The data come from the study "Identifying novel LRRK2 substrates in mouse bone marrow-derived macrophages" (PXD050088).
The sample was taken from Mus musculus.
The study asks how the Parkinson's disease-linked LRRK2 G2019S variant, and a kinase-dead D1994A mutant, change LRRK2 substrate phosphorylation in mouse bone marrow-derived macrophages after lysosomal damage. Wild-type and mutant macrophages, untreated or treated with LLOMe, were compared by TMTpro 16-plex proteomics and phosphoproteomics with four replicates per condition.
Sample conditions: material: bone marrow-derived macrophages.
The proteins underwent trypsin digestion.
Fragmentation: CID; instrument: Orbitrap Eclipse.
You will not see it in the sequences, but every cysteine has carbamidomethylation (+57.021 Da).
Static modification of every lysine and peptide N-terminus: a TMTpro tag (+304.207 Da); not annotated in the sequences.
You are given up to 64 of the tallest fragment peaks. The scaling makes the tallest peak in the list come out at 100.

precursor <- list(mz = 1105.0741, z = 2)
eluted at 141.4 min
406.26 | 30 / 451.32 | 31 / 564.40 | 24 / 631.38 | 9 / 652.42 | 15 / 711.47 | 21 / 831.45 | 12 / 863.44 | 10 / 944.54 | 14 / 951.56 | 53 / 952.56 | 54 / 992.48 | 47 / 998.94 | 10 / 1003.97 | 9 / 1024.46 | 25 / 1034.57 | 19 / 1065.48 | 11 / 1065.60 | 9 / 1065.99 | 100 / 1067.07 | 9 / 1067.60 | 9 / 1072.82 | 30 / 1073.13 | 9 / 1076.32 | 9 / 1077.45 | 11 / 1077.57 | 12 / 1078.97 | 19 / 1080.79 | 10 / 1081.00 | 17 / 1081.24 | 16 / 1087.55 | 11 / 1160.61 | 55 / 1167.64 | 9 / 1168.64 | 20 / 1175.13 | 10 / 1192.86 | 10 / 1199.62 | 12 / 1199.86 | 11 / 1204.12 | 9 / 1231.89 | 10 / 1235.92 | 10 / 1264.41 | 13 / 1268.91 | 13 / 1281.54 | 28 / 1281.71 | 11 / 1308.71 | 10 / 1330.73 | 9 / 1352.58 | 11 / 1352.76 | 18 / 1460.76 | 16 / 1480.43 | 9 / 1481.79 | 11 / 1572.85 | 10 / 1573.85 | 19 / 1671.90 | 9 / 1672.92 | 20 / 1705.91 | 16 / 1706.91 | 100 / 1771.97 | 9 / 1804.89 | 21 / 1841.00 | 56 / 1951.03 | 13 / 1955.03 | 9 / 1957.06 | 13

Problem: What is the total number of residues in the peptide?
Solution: Length: 17 residues.

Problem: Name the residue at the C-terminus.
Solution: Arginine [R].

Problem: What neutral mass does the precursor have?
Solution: In daltons, 2208.134, from (m/z − 1.00728) × 2.

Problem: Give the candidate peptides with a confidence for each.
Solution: {"TPQEAITDGLEIVVS[+79.9663]PR": "99%"}

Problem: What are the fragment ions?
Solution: b1 406.26, b3 631.38, b5 831.45, b6 944.54, b8 1160.61, b10 1330.73, b12 1572.85, b13 1671.90, y6-H3PO4 652.42, y9-H3PO4 951.56, y11-H3PO4 1167.64, y16-H3PO4 1705.91, b9-H2O 1199.62, y9-H3PO4 13C 952.56

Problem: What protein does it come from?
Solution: E3 ubiquitin-protein ligase RING2 (Rnf2, Q9CQJ4), residues 27 to 43.

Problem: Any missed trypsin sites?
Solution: Missed cleavages: none.

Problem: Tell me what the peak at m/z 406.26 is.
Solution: The ion observed at m/z 406.26 is b1. It represents the first residue (T), charge 1+.

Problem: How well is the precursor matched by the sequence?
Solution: Against the calculated m/z of 1105.0755, the error is -1.2 ppm.